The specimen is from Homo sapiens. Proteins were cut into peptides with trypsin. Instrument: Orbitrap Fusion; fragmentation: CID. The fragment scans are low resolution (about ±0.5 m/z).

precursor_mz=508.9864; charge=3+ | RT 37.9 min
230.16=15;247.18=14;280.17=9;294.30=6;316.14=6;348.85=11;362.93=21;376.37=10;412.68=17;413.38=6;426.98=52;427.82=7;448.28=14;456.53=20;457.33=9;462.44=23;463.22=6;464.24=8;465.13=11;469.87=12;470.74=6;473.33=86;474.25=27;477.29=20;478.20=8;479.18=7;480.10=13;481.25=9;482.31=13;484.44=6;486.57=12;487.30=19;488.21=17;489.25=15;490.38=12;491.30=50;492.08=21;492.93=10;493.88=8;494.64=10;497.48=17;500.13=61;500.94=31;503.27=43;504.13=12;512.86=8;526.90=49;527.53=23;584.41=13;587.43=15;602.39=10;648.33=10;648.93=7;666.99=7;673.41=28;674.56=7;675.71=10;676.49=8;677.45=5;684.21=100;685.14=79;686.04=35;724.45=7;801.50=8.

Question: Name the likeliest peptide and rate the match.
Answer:
1. (tmt)-K(tmt)HQAEPK(tmt) 99%

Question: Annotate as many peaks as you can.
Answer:
473.33 y2
426.98 b3^2
526.90 b5^2
503.27 precursor-18^3
673.41 y4
474.25 y2 iso1
462.44 b4^2
362.93 b2^2
587.43 b1
584.41 y3-18
469.87 y6^2
376.37 y1
602.39 y3
801.50 y5
674.56 y4 iso1
724.45 b2
294.30 b1^2